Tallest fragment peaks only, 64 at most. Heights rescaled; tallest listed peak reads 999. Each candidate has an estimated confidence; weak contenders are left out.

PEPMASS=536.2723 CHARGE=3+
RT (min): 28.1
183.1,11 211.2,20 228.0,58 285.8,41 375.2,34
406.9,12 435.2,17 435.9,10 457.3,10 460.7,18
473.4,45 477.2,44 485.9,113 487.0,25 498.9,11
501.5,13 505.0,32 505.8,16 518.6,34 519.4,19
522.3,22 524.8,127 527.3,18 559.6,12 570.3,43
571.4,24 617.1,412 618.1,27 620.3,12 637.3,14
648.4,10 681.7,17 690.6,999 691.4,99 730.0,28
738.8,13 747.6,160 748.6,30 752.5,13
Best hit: LNFFDTGNKPPSNR
Confidence in the match: 0.99
Molecular formula: C71H107N21O22; Monoisotopic mass: 1605.7900 Da; Error: +3.2 ppm; Intensity explained: 72%; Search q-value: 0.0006; Order taken from the database: T6-K9, P11-R14
Peak labels:
183.1,11(unassigned) 211.2,20(unassigned) 228.0,58(b2) 285.8,41(y5++) 375.2,34(b3)
406.9,12(unassigned) 435.2,17(unassigned) 435.9,10(unassigned) 457.3,10(unassigned) 460.7,18(unassigned)
473.4,45(y4) 477.2,44(unassigned) 485.9,113(y9++) 487.0,25(unassigned) 498.9,11(unassigned)
501.5,13(unassigned) 505.0,32(unassigned) 505.8,16(unassigned) 518.6,34(unassigned) 519.4,19(unassigned)
522.3,22(b4) 524.8,127(unassigned) 527.3,18(unassigned) 559.6,12(unassigned) 570.3,43(y5)
571.4,24(unassigned) 617.1,412(y11++) 618.1,27(unassigned) 620.3,12(unassigned) 637.3,14(unassigned)
648.4,10(unassigned) 681.7,17(unassigned) 690.6,999(y12++) 691.4,99(unassigned) 730.0,28(unassigned)
738.8,13(unassigned) 747.6,160(y13++) 748.6,30(unassigned) 752.5,13(unassigned)

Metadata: The sample derives from Trypanosoma brucei. The study examines whether the Trypanosoma brucei zinc-finger protein UMSBP2 acts as a chromatin remodeler. Proteins binding UMSBP2 were captured from cell lysate on an affinity column carrying UMSBP2, eluted with high salt, separated by SDS-PAGE, and gel bands were identified by LC-MS/MS. The sample: material: cell lysate; treatment: affinity pull-down with TbUMSBP2 bait; extract: high-salt eluate, SDS-PAGE gel band, tryptic digest. Protease for the digest: trypsin. The measurements used LTQ Orbitrap as the mass spectrometer and CID for fragmentation. Expect fragment mass errors of up to 0.5 m/z.